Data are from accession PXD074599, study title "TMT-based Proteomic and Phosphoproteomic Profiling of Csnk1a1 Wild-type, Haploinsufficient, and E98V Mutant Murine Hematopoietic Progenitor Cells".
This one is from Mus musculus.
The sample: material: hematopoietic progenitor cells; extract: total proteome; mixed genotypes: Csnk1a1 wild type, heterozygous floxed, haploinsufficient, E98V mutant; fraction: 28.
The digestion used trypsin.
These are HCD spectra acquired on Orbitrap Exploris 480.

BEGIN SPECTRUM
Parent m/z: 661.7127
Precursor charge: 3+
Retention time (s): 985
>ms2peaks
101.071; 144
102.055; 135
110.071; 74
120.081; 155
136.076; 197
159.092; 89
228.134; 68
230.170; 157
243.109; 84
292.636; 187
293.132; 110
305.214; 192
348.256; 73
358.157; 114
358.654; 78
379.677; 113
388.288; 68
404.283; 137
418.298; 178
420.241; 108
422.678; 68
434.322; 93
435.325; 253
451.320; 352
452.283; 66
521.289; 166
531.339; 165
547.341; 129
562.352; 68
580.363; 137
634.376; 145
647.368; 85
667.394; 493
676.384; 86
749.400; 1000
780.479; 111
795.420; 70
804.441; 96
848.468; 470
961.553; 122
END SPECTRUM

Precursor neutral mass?
1982.116 Da, from (m/z − 1.00728) × 3.

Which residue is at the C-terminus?
Residue: lysine (K).

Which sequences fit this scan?
(tmtpro)-DTIDVLNQISEK(tmtpro)
ID confidence: 99%

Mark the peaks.
101.071 [Q immonium]; 102.055 [E immonium]; 228.134 [internal LN]; 243.109 [internal NQ]; 305.214 [whole tag]; 420.241 [b1]; 451.320 [y1]; 521.289 [b2]; 562.352 [y2-18]; 580.363 [y2]; 634.376 [b3]; 667.394 [y3]; 749.400 [b4]; 780.479 [y4]; 848.468 [b5]; 961.553 [b6]

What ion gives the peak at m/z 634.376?
m/z 634.376 is identified as b3, representing the first 3 residues (DTI), charge 1+.

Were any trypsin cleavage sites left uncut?
Zero missed sites.

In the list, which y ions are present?
y1, y2, y3 and y4.